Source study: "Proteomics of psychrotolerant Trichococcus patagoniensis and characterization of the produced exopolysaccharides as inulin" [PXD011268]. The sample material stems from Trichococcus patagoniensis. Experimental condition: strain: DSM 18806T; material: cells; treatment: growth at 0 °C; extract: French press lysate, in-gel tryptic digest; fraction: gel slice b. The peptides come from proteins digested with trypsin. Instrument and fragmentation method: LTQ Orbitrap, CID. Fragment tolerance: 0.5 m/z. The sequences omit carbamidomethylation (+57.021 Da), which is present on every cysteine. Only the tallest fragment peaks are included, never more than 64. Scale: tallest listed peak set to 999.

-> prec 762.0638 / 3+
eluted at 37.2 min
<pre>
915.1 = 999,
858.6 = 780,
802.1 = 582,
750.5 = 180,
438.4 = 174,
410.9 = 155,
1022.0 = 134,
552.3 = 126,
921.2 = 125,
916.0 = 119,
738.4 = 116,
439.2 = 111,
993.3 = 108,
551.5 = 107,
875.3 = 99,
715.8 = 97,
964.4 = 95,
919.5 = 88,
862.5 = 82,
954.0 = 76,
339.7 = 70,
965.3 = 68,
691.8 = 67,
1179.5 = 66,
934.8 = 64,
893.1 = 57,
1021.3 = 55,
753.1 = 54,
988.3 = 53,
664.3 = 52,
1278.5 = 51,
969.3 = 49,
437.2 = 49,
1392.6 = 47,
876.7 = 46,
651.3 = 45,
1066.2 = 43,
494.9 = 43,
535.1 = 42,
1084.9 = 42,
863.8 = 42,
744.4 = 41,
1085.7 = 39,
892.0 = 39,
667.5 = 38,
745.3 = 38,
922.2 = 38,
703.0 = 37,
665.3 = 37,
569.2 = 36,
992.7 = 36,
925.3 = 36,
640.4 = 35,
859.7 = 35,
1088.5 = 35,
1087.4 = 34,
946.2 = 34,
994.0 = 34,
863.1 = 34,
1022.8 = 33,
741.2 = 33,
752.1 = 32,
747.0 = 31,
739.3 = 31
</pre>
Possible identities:
#1 QNNVILGDETIVLHGEDVYR (99%)
Calculated monoisotopic mass: 2283.1495 Da; Matched intensity: 56%; Bond coverage: 12 of 19
Matched peaks:
* 437.2 = y3
* 438.4 = y7(2+) or b4-H2O
* 494.9 = y8(2+)
* 551.5 = b5-H2O
* 552.3 = y4
* 569.2 = b5
* 651.3 = y11(2+)
* 715.8 = y12(2+)
* 738.4 = y6
* 802.1 = y14(2+)
* 858.6 = y15(2+)
* 875.3 = y7
* 915.1 = y16(2+)
* 964.4 = y17(2+)
* 1022.0 = y18(2+)